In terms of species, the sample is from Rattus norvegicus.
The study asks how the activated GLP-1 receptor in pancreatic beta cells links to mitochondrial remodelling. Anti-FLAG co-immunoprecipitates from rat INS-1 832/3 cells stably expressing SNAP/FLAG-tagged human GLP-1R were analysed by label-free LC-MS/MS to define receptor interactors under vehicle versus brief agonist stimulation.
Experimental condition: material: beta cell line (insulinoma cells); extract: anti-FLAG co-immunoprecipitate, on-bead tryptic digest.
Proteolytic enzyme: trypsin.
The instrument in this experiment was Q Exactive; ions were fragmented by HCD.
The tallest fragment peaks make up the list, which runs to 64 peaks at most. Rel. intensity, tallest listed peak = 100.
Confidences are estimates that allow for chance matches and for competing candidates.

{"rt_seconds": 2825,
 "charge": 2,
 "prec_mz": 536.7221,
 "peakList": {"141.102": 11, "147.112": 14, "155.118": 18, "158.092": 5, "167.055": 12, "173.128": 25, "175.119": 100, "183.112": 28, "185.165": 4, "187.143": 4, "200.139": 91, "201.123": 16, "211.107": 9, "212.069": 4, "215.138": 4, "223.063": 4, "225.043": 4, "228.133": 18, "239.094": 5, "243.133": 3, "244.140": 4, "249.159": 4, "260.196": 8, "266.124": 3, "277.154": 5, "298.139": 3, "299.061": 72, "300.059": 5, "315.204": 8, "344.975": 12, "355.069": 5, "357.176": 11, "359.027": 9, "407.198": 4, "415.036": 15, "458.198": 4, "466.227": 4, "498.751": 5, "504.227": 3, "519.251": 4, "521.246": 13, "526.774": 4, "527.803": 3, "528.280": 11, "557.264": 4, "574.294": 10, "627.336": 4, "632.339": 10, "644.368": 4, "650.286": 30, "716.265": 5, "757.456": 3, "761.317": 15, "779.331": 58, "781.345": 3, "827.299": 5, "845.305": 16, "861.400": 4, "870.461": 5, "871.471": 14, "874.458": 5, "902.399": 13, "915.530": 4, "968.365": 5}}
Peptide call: no reliable match
Precursor neutral mass: 1071.430 Da